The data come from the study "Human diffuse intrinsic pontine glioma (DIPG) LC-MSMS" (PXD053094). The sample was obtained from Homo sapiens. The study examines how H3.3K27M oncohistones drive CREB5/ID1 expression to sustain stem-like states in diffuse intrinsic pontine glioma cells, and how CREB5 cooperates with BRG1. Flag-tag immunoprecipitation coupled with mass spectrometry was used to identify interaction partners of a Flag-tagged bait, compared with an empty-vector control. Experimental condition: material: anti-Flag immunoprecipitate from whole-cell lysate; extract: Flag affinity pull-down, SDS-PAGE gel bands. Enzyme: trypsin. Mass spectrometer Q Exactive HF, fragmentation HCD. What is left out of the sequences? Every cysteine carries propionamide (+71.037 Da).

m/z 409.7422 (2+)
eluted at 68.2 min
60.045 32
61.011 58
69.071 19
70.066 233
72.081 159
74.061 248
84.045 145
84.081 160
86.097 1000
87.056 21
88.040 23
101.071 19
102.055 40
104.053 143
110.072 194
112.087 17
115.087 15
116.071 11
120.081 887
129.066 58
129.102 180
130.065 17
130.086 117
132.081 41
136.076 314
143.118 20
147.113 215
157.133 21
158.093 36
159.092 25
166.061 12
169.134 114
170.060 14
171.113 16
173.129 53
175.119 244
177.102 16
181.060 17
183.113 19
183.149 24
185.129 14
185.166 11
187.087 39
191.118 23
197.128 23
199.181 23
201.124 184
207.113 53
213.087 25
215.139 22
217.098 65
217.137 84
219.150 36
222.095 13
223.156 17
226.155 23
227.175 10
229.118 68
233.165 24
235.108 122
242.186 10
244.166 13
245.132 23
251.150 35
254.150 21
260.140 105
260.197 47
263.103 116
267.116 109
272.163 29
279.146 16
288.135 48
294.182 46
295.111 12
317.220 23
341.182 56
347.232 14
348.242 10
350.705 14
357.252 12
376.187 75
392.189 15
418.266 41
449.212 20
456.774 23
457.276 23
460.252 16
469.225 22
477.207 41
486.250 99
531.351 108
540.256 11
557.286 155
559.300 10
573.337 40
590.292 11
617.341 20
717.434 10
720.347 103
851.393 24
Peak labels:
74.061  a1
84.081  Imm-K-NH3
86.097  Imm-L/I
129.102  y1-H2O
130.086  y1-NH3
147.113  y1
159.092  Imm-W
201.124  y4-NH3^2
242.186  y2-H2O
254.150  int(ITG-H2O)
260.140  a2
260.197  y2
272.163  int(ITG)
288.135  b2
317.220  y3
350.705  y6-NH3^2
418.266  y4
531.351  y5
717.434  y6
Proposed sequence: TWITGLK 99%
Molecular formula: C39H63N9O10
Theoretical neutral mass: 817.4698 Da
Mass error: +0.1 ppm
Share of listed intensity explained: 34%
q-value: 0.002
Organism: Homo sapiens
Residues whose order the peaks leave open: none